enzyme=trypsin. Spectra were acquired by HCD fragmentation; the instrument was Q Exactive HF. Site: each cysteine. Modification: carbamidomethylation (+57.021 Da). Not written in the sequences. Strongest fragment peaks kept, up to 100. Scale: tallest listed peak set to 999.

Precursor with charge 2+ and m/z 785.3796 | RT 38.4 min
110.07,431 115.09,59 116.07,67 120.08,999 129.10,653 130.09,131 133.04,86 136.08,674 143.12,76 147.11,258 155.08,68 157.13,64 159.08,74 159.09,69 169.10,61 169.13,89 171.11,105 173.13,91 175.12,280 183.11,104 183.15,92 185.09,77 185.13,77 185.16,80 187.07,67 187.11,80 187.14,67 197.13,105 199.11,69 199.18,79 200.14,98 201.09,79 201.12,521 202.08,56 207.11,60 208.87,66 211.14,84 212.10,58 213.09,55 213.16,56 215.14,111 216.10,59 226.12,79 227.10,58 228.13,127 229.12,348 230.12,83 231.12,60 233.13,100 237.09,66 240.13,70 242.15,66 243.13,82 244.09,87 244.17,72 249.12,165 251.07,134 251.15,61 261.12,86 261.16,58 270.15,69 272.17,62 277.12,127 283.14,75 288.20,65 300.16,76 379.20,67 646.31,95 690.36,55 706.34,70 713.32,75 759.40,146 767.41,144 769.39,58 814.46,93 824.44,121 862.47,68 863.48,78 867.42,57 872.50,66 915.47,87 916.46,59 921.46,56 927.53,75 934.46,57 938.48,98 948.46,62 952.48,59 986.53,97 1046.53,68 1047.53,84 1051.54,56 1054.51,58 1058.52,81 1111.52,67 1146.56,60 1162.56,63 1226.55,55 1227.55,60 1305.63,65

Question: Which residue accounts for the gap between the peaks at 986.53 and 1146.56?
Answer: A residue mass of 160.03, that of cysteine (C) with carbamidomethylation, matches the observed gap of 160.03.

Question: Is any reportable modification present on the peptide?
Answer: No modification to report.

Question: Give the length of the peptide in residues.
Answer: Residue count: 13.

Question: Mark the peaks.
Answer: immonium F (120.08), y1-H2O (129.10), y1-NH3 (130.09), immonium C(cam) (133.04), y1 (147.11), a2 (249.12), b2 (277.12), y6 (646.31), y7 (759.40), y9 (986.53), y10 (1146.56)

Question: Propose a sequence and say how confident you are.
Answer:
#1 EFFCNLLNDNGVK (90%)